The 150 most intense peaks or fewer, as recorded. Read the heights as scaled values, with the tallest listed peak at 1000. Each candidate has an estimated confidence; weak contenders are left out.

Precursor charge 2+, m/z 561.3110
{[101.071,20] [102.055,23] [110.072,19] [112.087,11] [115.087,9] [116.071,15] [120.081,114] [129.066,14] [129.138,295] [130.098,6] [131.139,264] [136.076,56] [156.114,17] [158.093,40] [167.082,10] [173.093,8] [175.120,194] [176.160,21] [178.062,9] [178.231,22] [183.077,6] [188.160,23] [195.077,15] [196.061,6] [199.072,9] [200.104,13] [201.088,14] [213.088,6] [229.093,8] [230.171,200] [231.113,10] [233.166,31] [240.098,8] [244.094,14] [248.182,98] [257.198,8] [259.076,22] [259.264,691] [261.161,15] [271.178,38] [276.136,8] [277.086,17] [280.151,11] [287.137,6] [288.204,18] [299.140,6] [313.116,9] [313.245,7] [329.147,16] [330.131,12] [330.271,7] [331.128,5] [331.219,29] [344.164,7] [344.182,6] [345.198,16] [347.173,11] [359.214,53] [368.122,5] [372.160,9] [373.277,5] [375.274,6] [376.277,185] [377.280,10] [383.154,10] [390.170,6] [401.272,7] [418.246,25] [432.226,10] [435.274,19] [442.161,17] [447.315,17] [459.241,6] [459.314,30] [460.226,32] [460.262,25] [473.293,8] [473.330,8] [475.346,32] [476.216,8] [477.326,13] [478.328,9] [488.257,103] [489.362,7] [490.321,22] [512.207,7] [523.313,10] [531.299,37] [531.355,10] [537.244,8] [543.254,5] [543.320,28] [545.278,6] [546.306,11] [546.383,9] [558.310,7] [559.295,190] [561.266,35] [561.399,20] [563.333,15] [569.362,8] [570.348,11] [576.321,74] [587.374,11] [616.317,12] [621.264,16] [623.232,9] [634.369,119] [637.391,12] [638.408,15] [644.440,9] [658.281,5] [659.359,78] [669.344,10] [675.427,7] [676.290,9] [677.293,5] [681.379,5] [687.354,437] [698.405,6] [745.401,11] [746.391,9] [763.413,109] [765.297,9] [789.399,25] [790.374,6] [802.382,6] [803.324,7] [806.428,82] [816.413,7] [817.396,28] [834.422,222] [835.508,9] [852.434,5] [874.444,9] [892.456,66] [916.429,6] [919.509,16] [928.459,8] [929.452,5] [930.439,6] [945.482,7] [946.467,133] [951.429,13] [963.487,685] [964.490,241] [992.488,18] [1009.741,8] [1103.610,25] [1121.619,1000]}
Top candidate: [+229.1629]-EEAQFIR (very strong)
Mods: a TMT 6/10/11-plex tag on the N-terminus; Precursor error: -0.5 ppm; Matched intensity: 53%; From protein: Inosine-5'-monophosphate dehydrogenase (guaB, P21879); Protein positions: 456-462; Protein's organism: Bacillus subtilis; Precursor neutral mass: 1120.607 Da; Residues whose order the peaks leave open: none
Ion assignments: {"101.071": "immonium Q", "102.055": "immonium E", "112.087": "immonium R-NH3", "120.081": "immonium F", "129.138": "reporter", "131.139": "reporter", "158.093": "y1-NH3", "175.120": "y1", "230.171": "cleaved tag", "271.178": "y2-NH3", "288.204": "y2", "329.147": "int EAQ", "331.219": "a1", "347.173": "int AQF", "359.214": "b1", "418.246": "y3-NH3", "435.274": "y3", "460.262": "a2", "476.216": "int EAQF", "488.257": "b2", "531.299": "a3", "546.306": "y4-NH3", "559.295": "b3", "563.333": "y4", "634.369": "y5", "659.359": "a4", "669.344": "b4-H2O", "687.354": "b4", "745.401": "y6-H2O", "746.391": "y6-NH3", "763.413": "y6", "806.428": "a5", "816.413": "b5-H2O", "817.396": "b5-NH3", "834.422": "b5", "1121.619": "p"}

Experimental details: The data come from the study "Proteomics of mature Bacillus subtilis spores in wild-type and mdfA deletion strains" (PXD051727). Material from Bacillus subtilis PY79 was analysed. Recorded for this sample: strain: PY79; material: mature spores; extract: high pH reversed-phase peptide fraction; fraction: 1. Digestion: trypsin. The data come from Orbitrap Fusion.